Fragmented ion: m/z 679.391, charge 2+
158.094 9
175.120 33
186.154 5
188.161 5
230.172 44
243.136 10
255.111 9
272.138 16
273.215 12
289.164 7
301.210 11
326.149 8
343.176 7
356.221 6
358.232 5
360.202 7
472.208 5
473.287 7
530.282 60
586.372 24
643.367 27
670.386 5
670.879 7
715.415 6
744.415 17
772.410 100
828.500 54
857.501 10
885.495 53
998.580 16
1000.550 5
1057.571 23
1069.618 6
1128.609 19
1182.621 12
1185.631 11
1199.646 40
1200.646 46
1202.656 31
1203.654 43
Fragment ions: 175.120 [y1 +R] | 289.164 [y2 +N] | 360.202 [y3 +A] | 473.287 [y4 +L] | 586.372 [y5 +L] | 715.415 [y6 +E] | 828.500 [y7 +L] | 1000.550 [y9 +GD] | 1057.571 [y10 +G] | 301.210 [b1 +[TMT6plex]-A] | 358.232 [b2 +G] | 530.282 [b4 +GD] | 643.367 [b5 +L] | 772.410 [b6 +E] | 885.495 [b7 +L] | 998.580 [b8 +L] | 1069.618 [b9 +A] | 158.094 [y1-NH3] | 272.138 [y2-NH3] | 343.176 [y3-NH3] | 273.215 [a1] | 744.415 [a6] | 857.501 [a7] | 670.386 [precursor-H2O++] | 670.879 [precursor-NH3++] | 243.136 [int LE] | 356.221 [int LEL] | 230.172 [tag ion]
Likeliest peptide: [TMT6plex]-AGGDLELLANR
Est. probability: 99%
PTMs: a TMT 6/10/11-plex tag on the N-terminus
Elemental formula: C55[13C]4H101N16[15N]O19
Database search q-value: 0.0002
Organism: Desulfitobacterium hafniense
Neutral mass: 1356.767 Da
Residues the ladder does not order: G3-D4

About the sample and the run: The sample was obtained from Desulfitobacterium hafniense DCB-2. The sample: strain: DCB-2; material: cells; extract: OFF-Gel peptide fraction; fraction: 01. Protein cleavage by trypsin. The instrument in this experiment was Orbitrap Fusion Lumos; ions were fragmented by HCD.